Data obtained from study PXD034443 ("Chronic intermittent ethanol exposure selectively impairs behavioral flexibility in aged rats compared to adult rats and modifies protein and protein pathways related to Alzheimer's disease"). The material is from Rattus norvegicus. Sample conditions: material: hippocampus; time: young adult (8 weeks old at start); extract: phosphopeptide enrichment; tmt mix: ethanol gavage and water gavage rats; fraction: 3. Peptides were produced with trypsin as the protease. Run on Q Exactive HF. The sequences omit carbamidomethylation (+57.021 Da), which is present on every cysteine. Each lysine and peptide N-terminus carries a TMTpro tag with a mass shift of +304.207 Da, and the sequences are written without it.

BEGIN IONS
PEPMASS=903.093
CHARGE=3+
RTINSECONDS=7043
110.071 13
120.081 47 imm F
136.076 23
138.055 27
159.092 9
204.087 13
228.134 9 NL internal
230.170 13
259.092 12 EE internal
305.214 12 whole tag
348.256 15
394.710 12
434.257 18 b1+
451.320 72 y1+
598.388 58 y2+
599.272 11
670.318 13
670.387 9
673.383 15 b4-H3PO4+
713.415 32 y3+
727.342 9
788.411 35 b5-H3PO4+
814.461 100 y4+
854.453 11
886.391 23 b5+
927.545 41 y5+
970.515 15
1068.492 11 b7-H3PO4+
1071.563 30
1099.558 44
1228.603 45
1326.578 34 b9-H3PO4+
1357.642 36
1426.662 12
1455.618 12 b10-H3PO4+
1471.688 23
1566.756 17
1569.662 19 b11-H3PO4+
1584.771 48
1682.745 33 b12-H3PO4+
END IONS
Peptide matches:
#1 EVS[Phospho]ADLS[Phospho]EEENLLTDFK, probability 99%
Modified residues: phosphorylation on S3 and phosphorylation on S7 | Calculated monoisotopic mass: 2706.2575 Da | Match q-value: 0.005 | Protein match: Receptor-type tyrosine-protein phosphatase zeta (Ptprz1, Q62656) | Protein positions: 570-586 | Stretches of unproven order: V2-D5, L6-L12